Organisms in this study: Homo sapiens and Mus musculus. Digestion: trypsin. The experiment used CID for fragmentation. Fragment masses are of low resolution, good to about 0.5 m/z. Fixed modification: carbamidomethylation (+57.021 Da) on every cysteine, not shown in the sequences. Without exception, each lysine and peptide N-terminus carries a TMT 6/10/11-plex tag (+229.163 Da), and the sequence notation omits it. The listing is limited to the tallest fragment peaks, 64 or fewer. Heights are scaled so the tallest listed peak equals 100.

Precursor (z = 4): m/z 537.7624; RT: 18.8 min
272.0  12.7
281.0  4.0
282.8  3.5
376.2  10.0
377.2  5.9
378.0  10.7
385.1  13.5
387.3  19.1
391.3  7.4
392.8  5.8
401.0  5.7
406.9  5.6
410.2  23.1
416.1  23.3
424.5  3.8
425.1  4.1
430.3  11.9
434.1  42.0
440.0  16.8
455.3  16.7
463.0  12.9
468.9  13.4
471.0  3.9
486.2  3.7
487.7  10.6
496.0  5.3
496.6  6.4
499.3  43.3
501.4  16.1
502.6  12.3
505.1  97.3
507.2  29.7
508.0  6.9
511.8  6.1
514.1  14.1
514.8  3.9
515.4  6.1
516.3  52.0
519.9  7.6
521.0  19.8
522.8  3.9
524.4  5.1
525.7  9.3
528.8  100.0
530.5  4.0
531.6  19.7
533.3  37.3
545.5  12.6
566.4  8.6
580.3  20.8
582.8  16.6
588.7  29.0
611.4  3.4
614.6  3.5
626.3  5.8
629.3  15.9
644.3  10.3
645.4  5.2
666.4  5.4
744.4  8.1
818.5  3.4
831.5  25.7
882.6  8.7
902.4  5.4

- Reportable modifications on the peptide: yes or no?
  Negative.

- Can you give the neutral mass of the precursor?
  Evaluating 4 × (m/z − 1.00728) gives 2147.020 Da.

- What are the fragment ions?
  * 272.0 = y2
* 385.1 = y3
* 387.3 = b9+++ or a2
* 416.1 = y7++ or b10+++
* 440.0 = b11+++
* 455.3 = b7++
* 511.8 = b8++
* 514.1 = y4
* 533.3 = parent-H2O++++
* 580.3 = b9++
* 588.7 = b15+++
* 629.3 = y5
* 644.3 = b5
* 645.4 = b5 isotope
* 744.4 = y6
* 831.5 = y7
* 882.6 = b15++
* 902.4 = y8

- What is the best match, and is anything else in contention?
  {"QGGGDHQIHSASDDEIPR": "99%"}